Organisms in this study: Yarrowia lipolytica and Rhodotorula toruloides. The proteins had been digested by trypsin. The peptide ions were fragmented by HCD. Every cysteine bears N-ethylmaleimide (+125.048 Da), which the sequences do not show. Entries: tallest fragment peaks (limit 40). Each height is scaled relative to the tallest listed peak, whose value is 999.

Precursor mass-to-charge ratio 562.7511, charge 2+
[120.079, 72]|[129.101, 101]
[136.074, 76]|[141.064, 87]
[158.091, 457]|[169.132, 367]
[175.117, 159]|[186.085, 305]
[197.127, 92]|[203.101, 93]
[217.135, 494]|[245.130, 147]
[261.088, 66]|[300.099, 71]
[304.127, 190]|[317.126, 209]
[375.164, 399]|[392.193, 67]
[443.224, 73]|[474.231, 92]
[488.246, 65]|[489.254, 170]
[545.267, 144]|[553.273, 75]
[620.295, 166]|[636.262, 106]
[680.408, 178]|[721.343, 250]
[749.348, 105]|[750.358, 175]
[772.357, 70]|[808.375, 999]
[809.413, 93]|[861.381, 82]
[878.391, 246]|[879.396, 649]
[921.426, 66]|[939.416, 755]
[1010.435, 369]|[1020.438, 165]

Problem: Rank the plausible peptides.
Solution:
* NAMSTMWQR, probability 0.99

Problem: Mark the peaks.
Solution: 158.091 -> a2, 175.117 -> y1, 186.085 -> b2, 300.099 -> b3-NH3, 317.126 -> b3, 489.254 -> y3, 620.295 -> y4, 721.343 -> y5, 808.375 -> y6, 939.416 -> y7, 1010.435 -> y8